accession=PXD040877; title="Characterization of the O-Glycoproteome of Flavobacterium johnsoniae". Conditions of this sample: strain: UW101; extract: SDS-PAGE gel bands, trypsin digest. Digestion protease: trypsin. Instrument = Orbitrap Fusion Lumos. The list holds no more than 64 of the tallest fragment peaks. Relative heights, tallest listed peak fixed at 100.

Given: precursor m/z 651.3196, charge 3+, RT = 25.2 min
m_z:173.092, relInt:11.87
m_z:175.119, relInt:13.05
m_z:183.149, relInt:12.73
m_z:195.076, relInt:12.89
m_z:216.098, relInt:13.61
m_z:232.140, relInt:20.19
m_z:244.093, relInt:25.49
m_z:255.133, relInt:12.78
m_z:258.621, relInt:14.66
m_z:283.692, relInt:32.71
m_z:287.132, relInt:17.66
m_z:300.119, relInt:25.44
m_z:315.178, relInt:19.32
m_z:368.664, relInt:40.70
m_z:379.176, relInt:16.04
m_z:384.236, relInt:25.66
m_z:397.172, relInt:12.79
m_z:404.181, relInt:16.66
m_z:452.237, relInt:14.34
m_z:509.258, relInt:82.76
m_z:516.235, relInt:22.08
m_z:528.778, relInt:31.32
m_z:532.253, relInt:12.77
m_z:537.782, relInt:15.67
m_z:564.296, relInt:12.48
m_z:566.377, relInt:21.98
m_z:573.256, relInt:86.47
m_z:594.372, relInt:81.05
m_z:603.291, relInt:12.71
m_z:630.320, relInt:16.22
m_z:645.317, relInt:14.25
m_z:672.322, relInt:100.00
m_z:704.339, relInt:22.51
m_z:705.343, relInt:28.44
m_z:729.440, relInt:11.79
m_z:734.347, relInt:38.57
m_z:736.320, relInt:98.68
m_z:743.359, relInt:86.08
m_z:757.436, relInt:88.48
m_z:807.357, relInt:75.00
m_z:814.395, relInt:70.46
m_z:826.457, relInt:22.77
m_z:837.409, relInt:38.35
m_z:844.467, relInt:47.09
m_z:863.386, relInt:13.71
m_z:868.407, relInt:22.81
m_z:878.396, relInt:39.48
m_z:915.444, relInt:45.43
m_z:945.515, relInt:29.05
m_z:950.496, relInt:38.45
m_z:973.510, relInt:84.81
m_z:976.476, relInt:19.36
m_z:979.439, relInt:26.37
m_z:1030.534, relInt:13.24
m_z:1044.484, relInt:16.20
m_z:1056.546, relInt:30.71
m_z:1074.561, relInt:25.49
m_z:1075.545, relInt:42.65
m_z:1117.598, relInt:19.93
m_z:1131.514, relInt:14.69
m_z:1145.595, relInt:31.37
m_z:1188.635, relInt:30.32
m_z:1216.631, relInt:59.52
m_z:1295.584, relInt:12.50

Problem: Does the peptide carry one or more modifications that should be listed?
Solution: Yes: oxidation on M15.

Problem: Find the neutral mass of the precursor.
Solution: In daltons, 1950.937, from (m/z − 1.00728) × 3.

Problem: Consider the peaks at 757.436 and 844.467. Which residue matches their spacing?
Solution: A difference of 87.031 is observed; it matches serine (S), residue mass 87.032.

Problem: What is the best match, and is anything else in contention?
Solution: LRNPIYSETAAYGHM(ox)GR (prob. 99%)

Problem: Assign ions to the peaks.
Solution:
* 173.092 = int(TA)
* 175.119 = y1
* 232.140 = y2
* 255.133 = y5-CH4SO^2
* 258.621 = y4^2
* 287.132 = y5^2
* 315.178 = y3-CH4SO
* 368.664 = y6^2
* 379.176 = y3
* 384.236 = b3
* 404.181 = y7^2
* 452.237 = y4-CH4SO
* 509.258 = y5-CH4SO
* 516.235 = y4
* 528.778 = b9-H2O^2
* 537.782 = b9^2
* 564.296 = b10-H2O^2
* 566.377 = a5
* 573.256 = y5
* 594.372 = b5
* 645.317 = precursor-H2O^3
* 672.322 = y6-CH4SO
* 729.440 = a6
* 736.320 = y6
* 743.359 = y7-CH4SO
* 757.436 = b6
* 807.357 = y7
* 814.395 = y8-CH4SO
* 826.457 = b7-H2O
* 844.467 = b7
* 878.396 = y8
* 915.444 = y9-CH4SO
* 945.515 = a8
* 973.510 = b8
* 976.476 = precursor^2
* 979.439 = y9
* 1044.484 = y10-CH4SO
* 1056.546 = b9-H2O
* 1074.561 = b9
* 1117.598 = a10
* 1131.514 = y11-CH4SO
* 1145.595 = b10
* 1188.635 = a11
* 1216.631 = b11

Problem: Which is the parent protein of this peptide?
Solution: S-adenosylmethionine synthase (metK, A5FJU1), residues 359 to 375.

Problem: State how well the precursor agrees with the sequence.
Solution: Expected m/z 651.3196; deviation 0.0 ppm.

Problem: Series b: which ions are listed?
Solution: b3, b5, b6, b7, b8, b9, b10 and b11.